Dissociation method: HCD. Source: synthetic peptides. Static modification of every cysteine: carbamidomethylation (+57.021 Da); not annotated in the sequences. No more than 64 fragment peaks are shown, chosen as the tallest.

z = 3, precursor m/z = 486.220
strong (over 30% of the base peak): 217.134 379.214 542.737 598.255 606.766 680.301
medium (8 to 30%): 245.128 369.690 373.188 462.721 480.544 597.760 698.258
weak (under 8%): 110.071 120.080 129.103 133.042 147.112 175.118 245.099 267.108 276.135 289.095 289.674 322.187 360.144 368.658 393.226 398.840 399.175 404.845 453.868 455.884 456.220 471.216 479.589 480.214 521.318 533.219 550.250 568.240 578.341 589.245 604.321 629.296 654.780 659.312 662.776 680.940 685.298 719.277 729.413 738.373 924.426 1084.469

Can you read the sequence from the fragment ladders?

From precursor m/z 486.220 and charge 3+, the neutral mass comes to 1455.638 Da.

The y series goes from the C-terminus, and its starting value is water plus a proton (19.018):
y1 175.118: +156.100 = R
y2 322.187: +147.069 = F
y3 393.226: +71.039 = A
y4 521.318: +128.092 = K
y5 578.341: +57.023 = G
y6 738.373: +160.032 = C(+57.02)
y8 924.426: +186.053 = a gap that fits A + D, or E + G (order open)
y9 1084.469: +160.043 = C(+57.02)
Step from the final y ion to the whole peptide (MH+): 372.18 = a mass that would fit W + W

The b ladder begins at 1.007 (a proton) and is read from the N-terminus:
b2 245.128: +244.121 = a gap that fits F + P, or L/I + M (order open)
b3 373.188: +128.060 = Q
b4 533.219: +160.031 = C(+57.02)
b6 719.277: +186.058 = a gap that fits A + D, or E + G (order open)

Putting the steps together: <244.121>QC<186.058>CGKAFR. This is not a full sequence.

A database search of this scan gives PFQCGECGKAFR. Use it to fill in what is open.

244.121: PF, 244.121 by calculation
186.058: GE, 186.064 by calculation
The peptide's calculated mass is 1455.639 Da.

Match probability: 0.99
Interpreted peaks:
| m/z | ion |
|---|---|
| 606.766 | y10++ |
| 680.301 | y11++ |
| 598.255 | y10-NH3++ |
| 542.737 | y9++ |
| 217.134 | a2 |
| 245.128 | b2 |
| 597.760 | y10-H2O++ |
| 480.544 | p-NH3+++ |
| 369.690 | y6++ |
| 462.721 | y8++ |
| 373.188 | b3 |
| 393.226 | y3 |
| 453.868 | y11+++ |
| 480.214 | p-H2O+++ |
| 578.341 | y5 |
| 719.277 | b6 |
| 738.373 | y6 |
| 404.845 | y10+++ |
| 533.219 | b4 |
| 276.135 | internal FQ |
| 1084.469 | y9 |
| 924.426 | y8 |
| 289.674 | y5++ |
| 120.080 | immonium F |
| 175.118 | y1 |
| 289.095 | internal QC |
| 133.042 | immonium C(cam) |
| 521.318 | y4 |
| 322.187 | y2 |
| 568.240 | b10++ |